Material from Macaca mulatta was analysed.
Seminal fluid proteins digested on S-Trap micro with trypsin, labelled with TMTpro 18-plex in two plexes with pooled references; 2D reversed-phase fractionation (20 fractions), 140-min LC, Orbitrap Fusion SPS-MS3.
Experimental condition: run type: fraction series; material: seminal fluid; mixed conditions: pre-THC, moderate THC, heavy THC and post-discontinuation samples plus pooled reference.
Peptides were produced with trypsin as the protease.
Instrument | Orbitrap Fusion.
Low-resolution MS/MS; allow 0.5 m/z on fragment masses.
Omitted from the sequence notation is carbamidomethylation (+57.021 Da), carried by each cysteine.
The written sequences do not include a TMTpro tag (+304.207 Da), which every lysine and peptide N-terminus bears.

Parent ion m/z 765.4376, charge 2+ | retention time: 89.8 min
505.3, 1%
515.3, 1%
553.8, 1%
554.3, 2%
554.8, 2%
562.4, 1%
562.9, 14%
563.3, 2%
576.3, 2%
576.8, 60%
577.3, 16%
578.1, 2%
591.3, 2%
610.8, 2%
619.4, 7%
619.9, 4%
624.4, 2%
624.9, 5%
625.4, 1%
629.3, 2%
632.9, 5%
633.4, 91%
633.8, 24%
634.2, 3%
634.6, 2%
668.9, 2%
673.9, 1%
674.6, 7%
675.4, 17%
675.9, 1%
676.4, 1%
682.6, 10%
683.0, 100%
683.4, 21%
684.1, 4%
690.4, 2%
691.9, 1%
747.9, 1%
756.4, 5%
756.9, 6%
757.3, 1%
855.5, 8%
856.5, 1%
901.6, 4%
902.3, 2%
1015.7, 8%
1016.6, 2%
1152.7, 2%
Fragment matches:
| m/z | ion |
|---|---|
| 629.3 | y5 |
| 855.5 | y7 +PE |
| 675.4 | b4 |
| 901.6 | b6 +PE |
| 1015.7 | b7 +N |
| 1152.7 | b8 +H |
| 576.8 | b8²⁺ |
| 633.4 | b9²⁺ +I |
| 683.0 | b10²⁺ +V |
| 756.4 | prec-H2O²⁺ |
| 856.5 | y7+i |
| 1016.6 | b7+i |
Peptide call: SLGLPENHIVF (confidence 99%)
Modified residues: only the fixed ones | Chemical formula: C65[13C]7H113N15[15N]2O19 | Calculated mass: 1528.8574 Da | Backbone bonds with an ion: 6 of 10 | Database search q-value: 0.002 | Precursor neutral mass: 1528.861 Da